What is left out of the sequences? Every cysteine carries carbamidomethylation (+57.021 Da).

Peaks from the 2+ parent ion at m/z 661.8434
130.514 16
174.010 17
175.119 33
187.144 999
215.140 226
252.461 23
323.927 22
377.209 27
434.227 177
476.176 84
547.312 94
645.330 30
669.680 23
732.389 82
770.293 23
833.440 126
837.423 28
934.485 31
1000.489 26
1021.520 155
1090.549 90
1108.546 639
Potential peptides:
  TISSTTNAIGTEK - near certain, 99%
Chemical formula: C54H95N15O23
Theoretical neutral mass: 1321.6725 Da
Bond coverage: 8 of 12
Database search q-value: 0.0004
From protein: SH3 domain-containing kinase-binding protein 1-like isoform X1 (LOC113500745, A0A7E5WB70)
Location: 663-675
Species: Trichoplusia ni
Stretches of unproven order: T1-I2, N7-A8, T11-K13
Ions assigned: 187.144 -> a2 | 1108.546 -> y11 | 215.140 -> b2 | 434.227 -> y4 | 1021.520 -> y10 | 833.440 -> y8 | 547.312 -> y5 | 1090.549 -> y11-H2O | 732.389 -> y7 | 934.485 -> y9 | 377.209 -> y3

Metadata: The study's record names Spodoptera frugiperda and Trichoplusia ni. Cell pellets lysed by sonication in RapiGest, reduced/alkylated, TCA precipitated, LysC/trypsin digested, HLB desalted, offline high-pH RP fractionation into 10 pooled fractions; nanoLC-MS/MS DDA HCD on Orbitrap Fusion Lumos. Sample details: strain: High Five; material: cells; extract: tryptic peptides, high pH reversed-phase prefractionated; method: MaxQuant Andromeda peak list, HCD FTMS. Digestion protease: trypsin. Fragment peaks have been charge-reduced to 1+ wherever their charge could be determined.